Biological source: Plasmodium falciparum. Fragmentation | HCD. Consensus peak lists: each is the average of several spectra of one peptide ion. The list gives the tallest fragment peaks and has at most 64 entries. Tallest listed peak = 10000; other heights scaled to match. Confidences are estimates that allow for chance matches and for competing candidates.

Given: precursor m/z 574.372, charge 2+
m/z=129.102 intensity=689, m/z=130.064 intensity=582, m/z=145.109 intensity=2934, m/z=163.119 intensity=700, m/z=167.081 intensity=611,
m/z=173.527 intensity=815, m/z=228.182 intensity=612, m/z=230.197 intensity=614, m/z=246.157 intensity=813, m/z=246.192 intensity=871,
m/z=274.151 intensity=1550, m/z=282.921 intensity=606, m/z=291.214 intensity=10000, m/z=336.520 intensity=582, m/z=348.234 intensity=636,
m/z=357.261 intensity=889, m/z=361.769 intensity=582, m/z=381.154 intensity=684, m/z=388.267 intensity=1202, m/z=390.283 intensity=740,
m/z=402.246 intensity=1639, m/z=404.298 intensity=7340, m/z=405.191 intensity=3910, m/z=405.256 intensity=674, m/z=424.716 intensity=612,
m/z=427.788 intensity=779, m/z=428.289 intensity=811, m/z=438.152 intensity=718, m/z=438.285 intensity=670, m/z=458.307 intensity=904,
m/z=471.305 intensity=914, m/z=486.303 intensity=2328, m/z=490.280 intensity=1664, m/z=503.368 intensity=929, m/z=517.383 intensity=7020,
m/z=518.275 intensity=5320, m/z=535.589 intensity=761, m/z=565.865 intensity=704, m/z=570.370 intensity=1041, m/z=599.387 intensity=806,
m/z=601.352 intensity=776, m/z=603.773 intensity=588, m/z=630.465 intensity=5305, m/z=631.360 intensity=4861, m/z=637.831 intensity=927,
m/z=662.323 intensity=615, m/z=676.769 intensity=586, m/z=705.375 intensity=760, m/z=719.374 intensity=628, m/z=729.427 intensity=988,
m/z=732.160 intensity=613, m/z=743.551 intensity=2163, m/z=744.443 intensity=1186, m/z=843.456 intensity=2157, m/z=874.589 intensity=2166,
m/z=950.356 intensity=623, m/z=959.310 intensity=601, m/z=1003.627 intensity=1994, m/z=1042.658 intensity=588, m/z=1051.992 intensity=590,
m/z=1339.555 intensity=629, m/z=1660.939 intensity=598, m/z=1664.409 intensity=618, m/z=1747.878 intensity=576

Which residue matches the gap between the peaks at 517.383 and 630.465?
Spacing 113.082 -> leucine or isoleucine (L/I), residue mass 113.084.

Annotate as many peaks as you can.
291.21 (y1+), 404.30 (y2+), 517.38 (y3+), 518.28 (b3+), 630.47 (y4+), 631.36 (b4+), 405.19 (b2+), 145.11 (cleaved tag), 874.59 (y6+), 743.55 (y5+), 490.28 (a3+), 274.15 (b1+), 744.44 (b5+), 471.31 (internal MLLL), 246.16 (a1+)

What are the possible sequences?
[+144.1021]-EMLLLIK[+144.1021] (0.99)

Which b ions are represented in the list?
b1, b2, b3, b4 and b5.

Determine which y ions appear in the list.
y1, y2, y3, y4, y5 and y6.